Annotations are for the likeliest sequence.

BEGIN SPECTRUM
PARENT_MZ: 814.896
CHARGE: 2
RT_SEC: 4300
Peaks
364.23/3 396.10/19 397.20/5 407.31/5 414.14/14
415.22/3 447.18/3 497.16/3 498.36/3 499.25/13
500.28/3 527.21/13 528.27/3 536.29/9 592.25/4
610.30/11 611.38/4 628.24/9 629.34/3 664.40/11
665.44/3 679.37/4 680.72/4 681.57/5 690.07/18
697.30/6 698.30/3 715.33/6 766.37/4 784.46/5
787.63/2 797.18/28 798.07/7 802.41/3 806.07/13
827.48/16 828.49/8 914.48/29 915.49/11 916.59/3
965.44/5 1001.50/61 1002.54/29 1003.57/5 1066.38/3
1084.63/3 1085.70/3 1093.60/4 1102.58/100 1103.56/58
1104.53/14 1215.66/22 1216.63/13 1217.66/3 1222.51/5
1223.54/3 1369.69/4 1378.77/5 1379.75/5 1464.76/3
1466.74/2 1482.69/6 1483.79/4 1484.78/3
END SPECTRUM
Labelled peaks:
y3 +FLK 407.31
y4 +E 536.29
y5 +Q 664.40
y6 +Y 827.48
y7 +S 914.48
y8 +S 1001.50
y9 +T 1102.58
y10 +I 1215.66
y11 +Y 1378.77
y11²⁺ 690.07
b3 +YSY 414.14
b4 +I 527.21
b5 +T 628.24
b6 +S 715.33
b7 +S 802.41
b8 +Y 965.44
b9 +Q 1093.60
b10 +E 1222.51
b11 +F 1369.69
b12 +L 1482.69
y9-H2O 1084.63
b3-H2O 396.10
b5-H2O 610.30
b6-H2O 697.30
b7-H2O 784.46
b12-H2O 1464.76
a4 499.25
prec-H2O²⁺ 806.07
b3+i 415.22
b4+i 528.27
b5-H2O+i 611.38
b5+i 629.34
y5+i 665.44
b6-H2O+i 698.30
y6+i 828.49
y7+i 915.49
y8+i 1002.54
y9+i 1103.56
y10+i 1216.63
b10+i 1223.54
y11+i 1379.75
b12+i 1483.79
ID: YSYITSSYQEFLK (99%)
Modified residues: none
Calculated monoisotopic mass: 1627.7770 Da
Matched intensity: 83%
Protein: Alpha-mannosidase (CD630_30120, Q184K1)
Position in protein: 240-252
Organism: Clostridioides difficile
Neutral mass: 1627.777 Da

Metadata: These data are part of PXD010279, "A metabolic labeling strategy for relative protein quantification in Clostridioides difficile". Sample from Clostridioides difficile 630. Experimental condition: strain: 630Δerm; material: cells; extract: cytosolic protein fraction; medium: brain heart infusion (BHI) complex medium; time: late exponential phase; internal standard: 15N-labelled cells grown on 15N-CDCM. Peptides were produced with trypsin as the protease. Setup: LTQ Orbitrap Velos, CID. The fragment scans are low resolution (about ±0.5 m/z).